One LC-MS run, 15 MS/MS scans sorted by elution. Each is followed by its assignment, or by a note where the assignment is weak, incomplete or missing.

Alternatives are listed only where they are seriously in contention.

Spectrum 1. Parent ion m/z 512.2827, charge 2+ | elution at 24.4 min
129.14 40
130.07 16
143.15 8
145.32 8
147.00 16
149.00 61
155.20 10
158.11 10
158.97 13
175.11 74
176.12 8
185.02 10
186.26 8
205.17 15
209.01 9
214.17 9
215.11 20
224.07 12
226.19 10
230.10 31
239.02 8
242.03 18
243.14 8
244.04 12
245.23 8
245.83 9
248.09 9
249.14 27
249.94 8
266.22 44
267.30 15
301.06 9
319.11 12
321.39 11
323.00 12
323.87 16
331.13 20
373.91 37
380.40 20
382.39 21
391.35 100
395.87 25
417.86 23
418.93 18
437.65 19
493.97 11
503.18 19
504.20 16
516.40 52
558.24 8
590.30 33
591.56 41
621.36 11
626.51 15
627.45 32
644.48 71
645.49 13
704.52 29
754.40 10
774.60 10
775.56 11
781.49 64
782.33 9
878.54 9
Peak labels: 175.11 = y1+ +R; 516.40 = y4+ +LID; 644.48 = y5+ +Q; 323.00 = y5++; 781.49 = y6+ +H; 391.35 = y6++; 380.40 = b3+ +LEH; 621.36 = b5+ +QL; 627.45 = y5-NH3+; 215.11 = a2+; 645.49 = y5+ 13C; 782.33 = y6+ 13C
Best candidate: LEHQLIDR
Probability: 0.70
Lower-ranked matches: n/a

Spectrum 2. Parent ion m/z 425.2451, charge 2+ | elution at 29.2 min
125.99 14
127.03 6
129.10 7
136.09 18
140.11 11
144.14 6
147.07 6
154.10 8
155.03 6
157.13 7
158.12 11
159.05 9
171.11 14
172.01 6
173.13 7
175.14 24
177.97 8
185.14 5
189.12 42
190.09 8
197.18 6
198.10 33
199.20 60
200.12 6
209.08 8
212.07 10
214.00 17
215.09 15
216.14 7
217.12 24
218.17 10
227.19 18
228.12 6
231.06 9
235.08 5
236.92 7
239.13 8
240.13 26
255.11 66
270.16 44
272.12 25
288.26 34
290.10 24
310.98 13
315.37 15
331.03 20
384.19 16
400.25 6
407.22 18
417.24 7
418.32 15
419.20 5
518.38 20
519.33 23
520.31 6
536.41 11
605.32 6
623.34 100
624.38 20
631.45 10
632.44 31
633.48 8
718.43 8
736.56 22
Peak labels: 175.14 = y1+ +R; 272.12 = y2+ +P; 536.41 = y4+ +TY; 623.34 = y5+ +S; 736.56 = y6+ +L; 227.19 = b2+ +IL; 157.13 = y1-H2O+; 158.12 = y1-NH3+; 417.24 = y3-H2O+; 605.32 = y5-H2O+; 718.43 = y6-H2O+; 199.20 = a2+; 136.09 = Imm-Y; 624.38 = y5+ 13C
Best candidate: ILSTYPR
Probability: 0.85
Lower-ranked matches: n/a
Species: Fusarium oxysporum

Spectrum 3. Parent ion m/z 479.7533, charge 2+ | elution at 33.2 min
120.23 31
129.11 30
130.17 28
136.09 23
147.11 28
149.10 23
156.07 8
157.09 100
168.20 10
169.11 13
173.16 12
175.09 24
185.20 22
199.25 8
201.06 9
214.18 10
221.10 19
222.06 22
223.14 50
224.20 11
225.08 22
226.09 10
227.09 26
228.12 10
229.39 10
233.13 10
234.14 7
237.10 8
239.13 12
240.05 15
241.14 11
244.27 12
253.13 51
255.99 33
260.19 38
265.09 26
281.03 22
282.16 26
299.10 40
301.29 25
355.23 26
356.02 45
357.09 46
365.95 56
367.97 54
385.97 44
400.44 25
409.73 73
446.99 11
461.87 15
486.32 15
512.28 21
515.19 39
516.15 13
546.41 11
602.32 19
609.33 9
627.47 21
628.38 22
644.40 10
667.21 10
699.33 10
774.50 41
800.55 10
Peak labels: 147.11 = y1+ +K; 260.19 = y2+ +I; 512.28 = y4+ +HD; 627.47 = y5+ +D; 774.50 = y6+ +F; 185.20 = b2+ +AL; 699.33 = b6+; 129.11 = y1-H2O+; 609.33 = y5-H2O+; 157.09 = a2+; 120.23 = Imm-F
Best candidate: ALFDHDIK
Probability: 0.70
Lower-ranked matches: n/a

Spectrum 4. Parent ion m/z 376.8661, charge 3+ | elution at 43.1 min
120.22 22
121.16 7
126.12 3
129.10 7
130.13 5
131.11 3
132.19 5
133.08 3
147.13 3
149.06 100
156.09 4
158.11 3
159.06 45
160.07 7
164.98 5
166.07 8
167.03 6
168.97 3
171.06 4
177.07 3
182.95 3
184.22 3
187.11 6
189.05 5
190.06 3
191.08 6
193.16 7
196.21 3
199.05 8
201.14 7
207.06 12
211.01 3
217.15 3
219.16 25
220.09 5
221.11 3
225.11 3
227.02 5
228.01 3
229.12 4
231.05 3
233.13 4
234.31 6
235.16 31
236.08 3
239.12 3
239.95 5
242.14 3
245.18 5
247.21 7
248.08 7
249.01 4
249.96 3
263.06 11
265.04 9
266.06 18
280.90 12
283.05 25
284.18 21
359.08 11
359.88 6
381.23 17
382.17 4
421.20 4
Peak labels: no assignments
Best candidate: no reliable match

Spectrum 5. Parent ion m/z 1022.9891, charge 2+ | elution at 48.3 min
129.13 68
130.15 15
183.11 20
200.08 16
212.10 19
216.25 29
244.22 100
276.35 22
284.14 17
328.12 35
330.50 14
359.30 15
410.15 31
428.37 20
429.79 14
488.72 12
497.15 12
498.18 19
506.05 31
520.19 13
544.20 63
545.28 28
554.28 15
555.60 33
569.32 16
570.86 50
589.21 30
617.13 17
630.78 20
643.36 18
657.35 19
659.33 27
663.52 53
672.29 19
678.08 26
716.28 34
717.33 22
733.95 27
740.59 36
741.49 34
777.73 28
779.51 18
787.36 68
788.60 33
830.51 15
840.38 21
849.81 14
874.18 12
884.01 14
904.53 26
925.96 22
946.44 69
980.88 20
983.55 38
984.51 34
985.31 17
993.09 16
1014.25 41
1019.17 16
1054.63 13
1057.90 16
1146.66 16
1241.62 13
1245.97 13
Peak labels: 244.22 = y2+ +PK; 359.30 = y3+ +D; 787.36 = y7+; 983.55 = y9+ +PV; 428.37 = b4+; 129.13 = y1-H2O+; 183.11 = b2-H2O+; 1241.62 = b12-NH3+; 672.29 = b6-H2O+ or y6-H2O+; 1014.25 = parent-H2O++
Best candidate: LSKVDFADGEPVPESDDPK
Probability: 0.75
Lower-ranked matches: n/a

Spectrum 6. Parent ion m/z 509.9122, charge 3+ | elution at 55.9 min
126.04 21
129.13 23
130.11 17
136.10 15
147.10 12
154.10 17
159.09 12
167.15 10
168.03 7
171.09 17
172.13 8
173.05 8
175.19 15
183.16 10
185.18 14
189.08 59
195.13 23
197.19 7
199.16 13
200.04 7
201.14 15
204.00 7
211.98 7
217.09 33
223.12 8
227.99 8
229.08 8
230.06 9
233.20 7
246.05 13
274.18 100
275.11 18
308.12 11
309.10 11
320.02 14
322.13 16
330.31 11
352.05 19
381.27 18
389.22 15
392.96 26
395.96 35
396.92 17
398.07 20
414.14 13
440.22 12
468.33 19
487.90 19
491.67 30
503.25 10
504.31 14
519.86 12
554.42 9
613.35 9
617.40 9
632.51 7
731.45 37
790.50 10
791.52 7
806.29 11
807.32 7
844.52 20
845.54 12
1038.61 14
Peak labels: 175.19 = y1+ +R; 274.18 = y2+ +V; 389.22 = y3+ +D; 195.13 = y3++; 504.31 = y4+ +D; 617.40 = y5+ +I; 731.45 = y6+ +N; 844.52 = y7+ +I; 491.67 = y8++ +H; 1038.61 = y9+ +G; 519.86 = y9++; 217.09 = b2+ +SE; 199.16 = b2-H2O+; 189.08 = a2+; 159.09 = Imm-W; 845.54 = y7+ 13C
Best candidate: SESWGHINIDDVR
Probability: 0.99
Lower-ranked matches: n/a

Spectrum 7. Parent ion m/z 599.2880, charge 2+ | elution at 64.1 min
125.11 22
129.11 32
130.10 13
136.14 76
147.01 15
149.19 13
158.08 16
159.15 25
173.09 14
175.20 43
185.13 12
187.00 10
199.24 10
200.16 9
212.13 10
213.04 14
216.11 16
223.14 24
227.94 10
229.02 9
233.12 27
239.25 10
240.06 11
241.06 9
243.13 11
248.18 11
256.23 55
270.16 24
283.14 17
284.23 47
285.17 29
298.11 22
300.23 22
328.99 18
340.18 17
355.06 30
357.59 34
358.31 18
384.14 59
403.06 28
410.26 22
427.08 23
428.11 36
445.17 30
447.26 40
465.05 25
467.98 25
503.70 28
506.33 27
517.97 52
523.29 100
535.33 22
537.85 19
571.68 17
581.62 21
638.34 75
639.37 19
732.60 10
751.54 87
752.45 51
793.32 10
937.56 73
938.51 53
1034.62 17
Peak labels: 175.20 = y1+ +R; 523.29 = y4+ +QGY; 638.34 = y5+ +D; 751.54 = y6+ +I; 937.56 = y7+ +W; 1034.62 = y8+ +P; 517.97 = y8++; 447.26 = b3+ +YPW; 506.33 = y4-NH3+; 243.13 = b2-H2O+; 233.12 = a2+; 159.15 = Imm-W; 639.37 = y5+ 13C; 752.45 = y6+ 13C; 938.51 = y7+ 13C
Best candidate: YPWIDQGYR
Probability: 0.98
Lower-ranked matches: n/a

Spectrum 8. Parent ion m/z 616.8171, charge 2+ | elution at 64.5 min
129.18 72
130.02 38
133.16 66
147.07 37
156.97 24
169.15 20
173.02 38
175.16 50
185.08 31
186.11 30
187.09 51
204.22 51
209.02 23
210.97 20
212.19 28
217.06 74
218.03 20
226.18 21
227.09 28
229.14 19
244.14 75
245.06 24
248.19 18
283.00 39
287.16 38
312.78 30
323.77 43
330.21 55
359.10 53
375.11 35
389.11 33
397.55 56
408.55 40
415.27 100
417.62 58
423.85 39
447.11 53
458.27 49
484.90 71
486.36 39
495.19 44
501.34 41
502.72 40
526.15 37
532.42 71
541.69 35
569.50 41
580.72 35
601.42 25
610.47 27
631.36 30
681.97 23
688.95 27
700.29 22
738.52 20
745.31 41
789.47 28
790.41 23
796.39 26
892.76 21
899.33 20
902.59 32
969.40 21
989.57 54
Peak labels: 147.07 = y1+ +K; 204.22 = y2+ +G; 532.42 = y6+; 631.36 = y7+ +V; 989.57 = y10+ +PFN; 244.14 = b2+ +DQ; 129.18 = y1-H2O+; 226.18 = b2-H2O+; 227.09 = b2-NH3+; 796.39 = b7-H2O+
Best candidate: DQPFNVLSGAGK
Probability: 0.98
Lower-ranked matches: n/a
Species: Fusarium oxysporum

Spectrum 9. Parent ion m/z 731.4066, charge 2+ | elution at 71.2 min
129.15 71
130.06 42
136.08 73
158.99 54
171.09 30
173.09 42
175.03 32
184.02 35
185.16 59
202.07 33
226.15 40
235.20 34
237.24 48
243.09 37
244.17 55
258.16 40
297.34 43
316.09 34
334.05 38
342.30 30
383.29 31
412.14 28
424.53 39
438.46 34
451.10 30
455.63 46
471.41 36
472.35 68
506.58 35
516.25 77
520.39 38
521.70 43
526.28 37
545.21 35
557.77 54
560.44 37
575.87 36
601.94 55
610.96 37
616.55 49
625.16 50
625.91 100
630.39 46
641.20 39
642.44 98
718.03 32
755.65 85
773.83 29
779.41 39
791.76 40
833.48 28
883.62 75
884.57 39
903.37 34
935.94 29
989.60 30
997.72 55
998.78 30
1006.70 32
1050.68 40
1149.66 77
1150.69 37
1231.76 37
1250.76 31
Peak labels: 472.35 = y4+; 642.44 = y6+ +VA; 755.65 = y7+ +L; 883.62 = y9+ +GA; 997.72 = y10+ +N; 237.24 = a2+; 884.57 = y9+ 13C; 998.78 = y10+ 13C
Best candidate: YTSLNGALVAPLSR
Probability: 0.90
Lower-ranked matches: n/a
Species: Fusarium oxysporum

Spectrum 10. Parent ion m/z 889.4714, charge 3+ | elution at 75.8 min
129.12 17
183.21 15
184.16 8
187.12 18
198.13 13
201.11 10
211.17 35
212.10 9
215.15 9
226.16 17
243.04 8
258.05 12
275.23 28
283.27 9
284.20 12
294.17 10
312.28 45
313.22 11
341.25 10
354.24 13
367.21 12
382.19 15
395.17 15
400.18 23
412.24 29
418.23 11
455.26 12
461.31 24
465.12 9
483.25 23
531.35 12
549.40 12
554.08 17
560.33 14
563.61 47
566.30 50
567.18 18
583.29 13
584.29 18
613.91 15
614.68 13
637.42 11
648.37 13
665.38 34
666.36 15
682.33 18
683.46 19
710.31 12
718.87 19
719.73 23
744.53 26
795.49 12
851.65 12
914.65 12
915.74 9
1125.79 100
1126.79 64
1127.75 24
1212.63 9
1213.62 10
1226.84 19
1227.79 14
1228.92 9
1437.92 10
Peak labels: 275.23 = y2+ +KK; 461.31 = y4+ +AD; 560.33 = y5+ +V; 744.53 = y7+ +AL; 914.65 = y9+ +GI; 1125.79 = y11+ +PN; 563.61 = y11++; 1226.84 = y12+ +T; 613.91 = y12++; 718.87 = y14++ +PL; 243.04 = b2+ +QN; 129.12 = y1-H2O+; 226.16 = b2-NH3+; 412.24 = b4-NH3+; 483.25 = b5-NH3+; 583.29 = b6-H2O+; 584.29 = b6-NH3+; 682.33 = b7-H2O+; 795.49 = b8-H2O+; 1213.62 = b13-NH3+; 215.15 = a2+; 1212.63 = y25++ or b13-H2O+; 1126.79 = y11+ 13C; 1227.79 = y12+ 13C
Best candidate: QNGEATVISDGGTPLTPNGIALVADKK
Probability: 0.90
Lower-ranked matches: n/a
Species: Fusarium oxysporum

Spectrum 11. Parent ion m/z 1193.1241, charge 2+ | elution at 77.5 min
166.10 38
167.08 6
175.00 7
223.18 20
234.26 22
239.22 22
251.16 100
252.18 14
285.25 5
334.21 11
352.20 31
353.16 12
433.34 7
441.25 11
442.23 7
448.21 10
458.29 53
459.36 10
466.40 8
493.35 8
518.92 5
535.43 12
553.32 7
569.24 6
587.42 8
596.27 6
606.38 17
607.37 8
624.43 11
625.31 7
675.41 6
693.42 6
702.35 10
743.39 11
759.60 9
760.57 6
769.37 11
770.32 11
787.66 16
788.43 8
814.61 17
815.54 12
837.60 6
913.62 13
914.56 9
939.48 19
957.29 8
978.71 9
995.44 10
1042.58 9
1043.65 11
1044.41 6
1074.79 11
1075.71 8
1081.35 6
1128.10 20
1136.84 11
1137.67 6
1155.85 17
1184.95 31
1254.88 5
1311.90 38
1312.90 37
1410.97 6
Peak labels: 458.29 = y4+; 587.42 = y5+ +E; 814.61 = y7+ +LN; 913.62 = y8+ +V; 1042.58 = y9+ +E; 1155.85 = y10+ +I; 1254.88 = y11+ +V; 1311.90 = y12+ +G; 1410.97 = y13+ +V; 1136.84 = y21++; 251.16 = b2+ +IH; 352.20 = b3+ +T; 466.40 = b4+ +N; 553.32 = b5+ +S; 624.43 = b6+ +A; 787.66 = b7+ +Y; 1074.79 = b10+ +STV; 334.21 = b3-H2O+; 448.21 = b4-H2O+; 535.43 = b5-H2O+; 606.38 = b6-H2O+; 769.37 = b7-H2O+; 770.32 = b7-NH3+; 223.18 = a2+; 596.27 = a6+; 759.60 = a7+; 459.36 = y4+ 13C; 914.56 = y8+ 13C; 1075.71 = b10+ 13C; 1312.90 = y12+ 13C
Best candidate: IHTNSAYSTVGVIEVLNEPVSR
Probability: 0.99
Lower-ranked matches: n/a
Species: Fusarium oxysporum

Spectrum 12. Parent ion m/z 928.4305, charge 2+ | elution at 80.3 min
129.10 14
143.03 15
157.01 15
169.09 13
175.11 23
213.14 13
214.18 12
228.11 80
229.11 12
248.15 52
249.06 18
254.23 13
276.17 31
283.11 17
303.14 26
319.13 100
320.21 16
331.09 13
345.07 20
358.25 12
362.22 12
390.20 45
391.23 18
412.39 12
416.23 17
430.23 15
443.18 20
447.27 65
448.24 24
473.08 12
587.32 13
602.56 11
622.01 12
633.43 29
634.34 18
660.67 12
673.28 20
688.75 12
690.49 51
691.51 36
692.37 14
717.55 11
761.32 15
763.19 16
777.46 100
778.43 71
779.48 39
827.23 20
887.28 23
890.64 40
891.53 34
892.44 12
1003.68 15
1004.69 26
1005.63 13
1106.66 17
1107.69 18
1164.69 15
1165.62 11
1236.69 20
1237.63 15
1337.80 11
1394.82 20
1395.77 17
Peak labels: no assignments
Best candidate: not identified

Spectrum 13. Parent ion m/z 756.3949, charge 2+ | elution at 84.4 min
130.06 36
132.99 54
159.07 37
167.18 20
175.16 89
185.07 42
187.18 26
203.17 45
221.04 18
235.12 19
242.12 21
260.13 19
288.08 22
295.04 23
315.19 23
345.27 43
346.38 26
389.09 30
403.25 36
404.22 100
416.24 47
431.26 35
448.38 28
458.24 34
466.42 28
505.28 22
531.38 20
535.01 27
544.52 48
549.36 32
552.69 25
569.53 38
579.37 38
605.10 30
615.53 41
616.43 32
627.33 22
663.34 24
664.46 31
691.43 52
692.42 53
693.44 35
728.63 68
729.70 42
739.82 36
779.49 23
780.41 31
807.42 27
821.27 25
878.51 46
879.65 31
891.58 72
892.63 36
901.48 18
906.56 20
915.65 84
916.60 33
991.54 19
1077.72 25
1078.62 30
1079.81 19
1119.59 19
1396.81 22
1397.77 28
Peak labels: no assignments
Best candidate: no reliable match

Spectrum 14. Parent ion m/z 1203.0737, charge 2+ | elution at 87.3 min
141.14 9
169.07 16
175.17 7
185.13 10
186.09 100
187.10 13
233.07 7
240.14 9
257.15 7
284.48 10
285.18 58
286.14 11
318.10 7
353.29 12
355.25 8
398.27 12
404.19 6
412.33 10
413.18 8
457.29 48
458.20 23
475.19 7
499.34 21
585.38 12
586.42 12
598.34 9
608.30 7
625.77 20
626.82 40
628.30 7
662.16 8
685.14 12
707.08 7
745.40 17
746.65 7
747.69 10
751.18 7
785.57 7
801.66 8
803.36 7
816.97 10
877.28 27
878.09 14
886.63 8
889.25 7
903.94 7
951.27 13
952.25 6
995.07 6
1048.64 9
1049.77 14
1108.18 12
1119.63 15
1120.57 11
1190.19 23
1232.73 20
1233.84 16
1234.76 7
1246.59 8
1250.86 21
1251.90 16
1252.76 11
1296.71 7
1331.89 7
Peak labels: 355.25 = y3+ +HAK; 412.33 = y4+ +G; 499.34 = y5+ +S; 598.34 = y6+ +V; 745.40 = y7+ +F; 1048.64 = y10+ +GMD; 1119.63 = y11+ +A; 1232.73 = y12+ +I; 1331.89 = y13+ +V; 185.13 = a2+; 1120.57 = y11+ 13C; 1233.84 = y12+ 13C
Best candidate: VLGDDGSGTNSAVIAGMDFVSGHAK
Probability: 0.90
Lower-ranked matches: n/a
Species: Fusarium oxysporum

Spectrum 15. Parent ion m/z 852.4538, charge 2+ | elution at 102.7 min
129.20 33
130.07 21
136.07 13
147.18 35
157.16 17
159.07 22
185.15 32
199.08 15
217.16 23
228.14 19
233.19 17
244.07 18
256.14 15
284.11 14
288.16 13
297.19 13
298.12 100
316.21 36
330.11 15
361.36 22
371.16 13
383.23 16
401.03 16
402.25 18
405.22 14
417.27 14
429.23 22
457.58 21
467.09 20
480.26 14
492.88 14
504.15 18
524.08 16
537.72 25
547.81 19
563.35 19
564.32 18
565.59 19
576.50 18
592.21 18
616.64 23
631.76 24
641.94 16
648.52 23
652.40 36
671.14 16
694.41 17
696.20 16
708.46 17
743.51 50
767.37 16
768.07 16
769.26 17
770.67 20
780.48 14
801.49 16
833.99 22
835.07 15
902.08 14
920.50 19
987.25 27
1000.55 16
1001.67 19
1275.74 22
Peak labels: 147.18 = y1+ +K; 361.36 = y3+ +TI; 743.51 = y6+ +PWV; 1000.55 = y8+ +EQ; 1275.74 = y10+ +FQ; 217.16 = b2+ +DT; 316.21 = b3+ +V; 429.23 = b4+ +L; 576.50 = b5+ +F; 129.20 = y1-H2O+; 199.08 = b2-H2O+; 298.12 = b3-H2O+; 288.16 = a3+; 159.07 = Imm-W
Best candidate: DTVLFQEQPWVTIK
Probability: 0.99
Lower-ranked matches: n/a
Species: Fusarium oxysporum

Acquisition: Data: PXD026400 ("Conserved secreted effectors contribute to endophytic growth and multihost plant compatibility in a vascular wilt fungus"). The sample was obtained from Fusarium oxysporum f. sp. lycopersici 4287. The study looks for fungal effectors (Early Root Compatibility effectors) that Fusarium oxysporum secretes during early growth on host and non-host plant roots. Secreted proteins were profiled by LC-MS/MS from apoplastic fluid of infected tomato roots or from fungal culture filtrate. Only one run, likely a culture filtrate sample, is included here. Sample details: strain: 4287; extract: secreted proteins, 3 kDa cutoff concentrate, in-gel trypsin digest. The peptides come from proteins digested with trypsin. Mass spectrometer used: LTQ Orbitrap Elite. The fragment scans are low resolution (about ±0.5 m/z).